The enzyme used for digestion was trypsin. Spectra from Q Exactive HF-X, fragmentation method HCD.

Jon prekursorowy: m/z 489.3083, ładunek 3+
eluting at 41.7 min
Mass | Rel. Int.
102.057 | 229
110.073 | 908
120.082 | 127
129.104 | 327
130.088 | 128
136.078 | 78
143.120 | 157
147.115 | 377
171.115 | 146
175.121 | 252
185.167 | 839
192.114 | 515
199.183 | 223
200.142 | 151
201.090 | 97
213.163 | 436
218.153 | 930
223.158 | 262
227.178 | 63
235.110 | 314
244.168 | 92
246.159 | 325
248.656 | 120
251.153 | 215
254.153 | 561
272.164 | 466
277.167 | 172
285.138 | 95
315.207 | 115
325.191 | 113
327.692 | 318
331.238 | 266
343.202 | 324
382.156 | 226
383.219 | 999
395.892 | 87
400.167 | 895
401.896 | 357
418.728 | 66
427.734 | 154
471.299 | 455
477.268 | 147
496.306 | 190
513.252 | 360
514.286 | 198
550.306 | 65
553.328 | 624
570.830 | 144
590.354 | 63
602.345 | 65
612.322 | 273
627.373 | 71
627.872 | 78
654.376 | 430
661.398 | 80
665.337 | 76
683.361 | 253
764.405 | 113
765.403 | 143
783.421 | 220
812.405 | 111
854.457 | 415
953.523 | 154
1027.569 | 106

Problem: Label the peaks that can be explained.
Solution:
110.073 immonium H
185.167 a_2
553.328 b_12²⁺
213.163 b_2
147.115 y_1
129.104 y_1-H2O
343.202 internal IGAT
514.286 y_11²⁺
953.523 y_10-NH3
477.268 y_10-NH3²⁺
570.830 y_12²⁺
130.088 y_1-NH3
1027.569 y_11
661.398 y_7
627.872 y_13²⁺+i
627.373 y_13²⁺
590.354 y_6

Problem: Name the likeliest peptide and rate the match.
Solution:
  VIIIGATHAGTATIK, probability 90%